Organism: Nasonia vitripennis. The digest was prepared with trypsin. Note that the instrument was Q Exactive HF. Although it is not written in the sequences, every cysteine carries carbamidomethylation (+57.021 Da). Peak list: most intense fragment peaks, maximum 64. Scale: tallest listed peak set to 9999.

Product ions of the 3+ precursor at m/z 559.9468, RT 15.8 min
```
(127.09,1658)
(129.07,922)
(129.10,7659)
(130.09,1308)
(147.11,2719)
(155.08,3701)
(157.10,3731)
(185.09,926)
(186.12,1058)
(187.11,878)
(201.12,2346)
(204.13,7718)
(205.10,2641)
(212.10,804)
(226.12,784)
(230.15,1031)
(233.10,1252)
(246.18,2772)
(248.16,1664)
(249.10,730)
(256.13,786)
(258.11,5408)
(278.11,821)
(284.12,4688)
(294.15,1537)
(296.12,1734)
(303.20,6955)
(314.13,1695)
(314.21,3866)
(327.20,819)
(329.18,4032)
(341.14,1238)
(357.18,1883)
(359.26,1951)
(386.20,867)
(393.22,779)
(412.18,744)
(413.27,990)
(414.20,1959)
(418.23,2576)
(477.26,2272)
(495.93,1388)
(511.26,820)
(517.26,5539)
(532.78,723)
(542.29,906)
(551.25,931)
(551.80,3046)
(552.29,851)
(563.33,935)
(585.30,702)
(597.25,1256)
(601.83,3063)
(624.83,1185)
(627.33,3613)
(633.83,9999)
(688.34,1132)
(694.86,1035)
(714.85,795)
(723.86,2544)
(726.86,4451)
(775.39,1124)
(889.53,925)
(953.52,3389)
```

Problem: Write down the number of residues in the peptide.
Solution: It has 16 residues.

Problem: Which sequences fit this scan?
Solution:
  AGPGEPSEPTKPHVM(ox)K (prob. 99%)

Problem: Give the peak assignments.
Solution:
129.07	b2
129.10	y1-18
130.09	y1-17
147.11	y1
212.10	internal-GPG
226.12	b3
230.15	y2-64
284.12	internal-PGE
294.15	y2
296.12	internal-EPS-18
314.13	internal-EPS
327.20	internal-PTK
341.14	internal-GPGE
393.22	y3
412.18	b5
477.26	y8^2
517.26	y14^3
532.78	y9-18^2
563.33	y5-64
585.30	y10^2
597.25	internal-PGEPSE
601.83	y11-64^2
624.83	y11-18^2
627.33	y5
633.83	y11^2
694.86	y13-64^2
726.86	y13^2
775.39	y14^2
889.53	y8-64
953.52	y8